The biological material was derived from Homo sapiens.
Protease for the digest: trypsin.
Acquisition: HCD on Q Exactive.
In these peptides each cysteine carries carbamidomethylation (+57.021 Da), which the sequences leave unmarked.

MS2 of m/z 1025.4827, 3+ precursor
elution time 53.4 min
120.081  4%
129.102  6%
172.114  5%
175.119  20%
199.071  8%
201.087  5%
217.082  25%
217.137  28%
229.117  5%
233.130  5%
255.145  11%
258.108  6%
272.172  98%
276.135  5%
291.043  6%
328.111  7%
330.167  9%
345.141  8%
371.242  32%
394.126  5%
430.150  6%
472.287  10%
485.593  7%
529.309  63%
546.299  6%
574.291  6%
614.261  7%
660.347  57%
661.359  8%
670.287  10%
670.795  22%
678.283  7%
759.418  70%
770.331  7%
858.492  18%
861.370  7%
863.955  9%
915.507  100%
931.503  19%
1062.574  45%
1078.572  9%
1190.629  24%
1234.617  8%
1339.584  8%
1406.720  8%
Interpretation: M(+15.99)LSELKDEYDDLAESEQFGVVMGTVPR
Probability correct: 99%
Molecular formula: C132H208N32O48S2
Monoisotopic mass: 3073.4260 Da
Cleavages seen: 13 of 26
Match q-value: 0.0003
Protein match: Protein diaphanous homolog 1 (DIAPH1, O60610)
Protein positions: 906-932
Protein's organism: Homo sapiens
Observed mass: 3073.426 Da
Residues the ladder does not order: M1-D11, L12-E14, S15-E16
Explained peaks: 175.119 is y1+; 272.172 is y2+; 371.242 is y3+; 472.287 is y4+; 529.309 is y5+; 660.347 is y6+; 759.418 is y7+; 858.492 is y8+; 915.507 is y9+; 1062.574 is y10+; 1190.629 is y11+; 1406.720 is y13+; 678.283 is b11++; 255.145 is y2-NH3+; 233.130 is a2+; 199.071 is int. SE-H2O; 201.087 is int. AE; 217.082 is int. SE; 229.117 is int. DL; 258.108 is int. EQ; 276.135 is int. QF; 330.167 is int. LSE; 345.141 is int. SEQ; 394.126 is int. YDD; 120.081 is imm. F